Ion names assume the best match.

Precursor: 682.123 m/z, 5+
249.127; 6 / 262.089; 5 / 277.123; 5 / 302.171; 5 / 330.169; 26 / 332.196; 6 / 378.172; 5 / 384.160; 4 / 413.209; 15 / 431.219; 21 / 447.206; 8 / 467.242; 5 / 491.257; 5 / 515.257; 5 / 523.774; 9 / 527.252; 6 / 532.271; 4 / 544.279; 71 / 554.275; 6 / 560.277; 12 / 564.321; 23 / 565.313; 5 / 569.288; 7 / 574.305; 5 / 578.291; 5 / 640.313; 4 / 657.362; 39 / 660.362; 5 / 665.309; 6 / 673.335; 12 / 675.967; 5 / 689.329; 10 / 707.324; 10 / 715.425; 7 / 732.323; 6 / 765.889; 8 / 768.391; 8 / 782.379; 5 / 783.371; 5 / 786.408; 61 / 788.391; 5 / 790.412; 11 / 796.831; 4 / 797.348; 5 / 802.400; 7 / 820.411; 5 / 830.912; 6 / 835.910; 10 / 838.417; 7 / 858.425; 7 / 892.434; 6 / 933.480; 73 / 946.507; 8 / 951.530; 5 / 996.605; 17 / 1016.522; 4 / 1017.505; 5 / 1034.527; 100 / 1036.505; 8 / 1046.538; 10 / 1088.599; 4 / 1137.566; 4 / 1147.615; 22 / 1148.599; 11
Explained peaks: 782.379 = y14^2 | 830.912 = y15^2 +P | 554.275 = y15^3 | 1036.505 = y20^2 | 732.323 = b12^2 | 796.831 = b13^2 +E
Best candidate: KC[Carbamidomethyl]C[Carbamidomethyl]NHPYLFDGAEPGPPYTTDMHLVTNSGK
Assignment confidence: 0.60
Alternatives: anything else (prob. 0.40)
Measured neutral mass: 3405.579 Da

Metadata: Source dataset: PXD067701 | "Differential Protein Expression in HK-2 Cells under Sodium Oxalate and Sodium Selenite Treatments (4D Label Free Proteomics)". The specimen is from Homo sapiens. The sample: strain: HK-2; material: cells. Protein cleavage by trypsin. Setup: Q Exactive, HCD.